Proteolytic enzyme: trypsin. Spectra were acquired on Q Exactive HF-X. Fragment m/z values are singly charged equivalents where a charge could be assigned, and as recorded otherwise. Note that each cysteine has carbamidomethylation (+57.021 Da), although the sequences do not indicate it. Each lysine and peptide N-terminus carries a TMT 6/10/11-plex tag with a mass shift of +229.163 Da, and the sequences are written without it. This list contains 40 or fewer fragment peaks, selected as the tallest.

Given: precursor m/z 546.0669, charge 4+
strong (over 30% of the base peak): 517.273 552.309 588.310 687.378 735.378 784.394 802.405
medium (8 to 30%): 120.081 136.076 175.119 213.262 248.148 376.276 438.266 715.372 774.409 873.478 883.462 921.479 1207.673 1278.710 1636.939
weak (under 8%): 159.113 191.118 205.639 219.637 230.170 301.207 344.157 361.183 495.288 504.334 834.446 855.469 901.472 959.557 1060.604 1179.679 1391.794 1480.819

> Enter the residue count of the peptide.
13 residues long.

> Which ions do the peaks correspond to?
y1 +K 376.276
y2 +Q 504.334
b4 959.557
b5 +T 1060.604
b6 +F 1207.673
b7 +A 1278.710
b8 +L 1391.794
a6 1179.679
imm F 120.081
cleaved tag 230.170

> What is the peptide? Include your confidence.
{"EKQDTFALASQQK": "99%"}

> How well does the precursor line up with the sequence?
Using the theoretical m/z of 546.0675, one obtains an error of -1.1 ppm.

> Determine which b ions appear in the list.
b4, b5, b6, b7 and b8.

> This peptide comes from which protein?
3-ketoacyl-CoA thiolase, peroxisomal (ACAA1, P09110), residues 197 to 209.

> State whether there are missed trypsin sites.
1 skipped, after K2.